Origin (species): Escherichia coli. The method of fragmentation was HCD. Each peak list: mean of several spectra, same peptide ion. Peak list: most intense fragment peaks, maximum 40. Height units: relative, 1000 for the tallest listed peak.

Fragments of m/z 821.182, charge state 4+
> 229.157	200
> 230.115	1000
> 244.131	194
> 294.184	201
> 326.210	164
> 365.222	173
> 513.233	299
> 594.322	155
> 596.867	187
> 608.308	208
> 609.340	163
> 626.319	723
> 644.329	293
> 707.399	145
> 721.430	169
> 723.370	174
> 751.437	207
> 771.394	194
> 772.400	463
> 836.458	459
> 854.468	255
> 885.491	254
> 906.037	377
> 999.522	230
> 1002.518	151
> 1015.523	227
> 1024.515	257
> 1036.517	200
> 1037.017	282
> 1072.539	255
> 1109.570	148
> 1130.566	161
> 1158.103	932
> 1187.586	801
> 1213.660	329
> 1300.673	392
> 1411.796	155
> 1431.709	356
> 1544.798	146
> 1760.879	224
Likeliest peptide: AATEGTIPLIPGISTVSELMLGMDYGLKEFK
Conf.: 98%
Mods: none
Theoretical neutral mass: 3280.6975 Da
Intensity explained: 60%
Organism: Escherichia coli
Order taken from the database: A1-T3, E4-I7, P8-L9, G12-I13, S14-V16, S17-E18, D24-Y25, G26-E29, F30-K31
Annotation:
* 1158.103 = y21++
* 1187.586 = y10
* 626.319 = b7-H2O
* 772.400 = y21+++
* 836.458 = b9-H2O
* 1300.673 = y11
* 1431.709 = y12
* 513.233 = b6-H2O
* 644.329 = b7
* 1024.515 = y18++
* 1072.539 = y19-NH3++
* 854.468 = b9
* 999.522 = y8
* 1760.879 = y15
* 294.184 = y2
* 244.131 = b3
* 723.370 = b8-H2O
* 721.430 = y6
* 1130.566 = y9
* 1109.570 = y20++
* 1544.798 = y13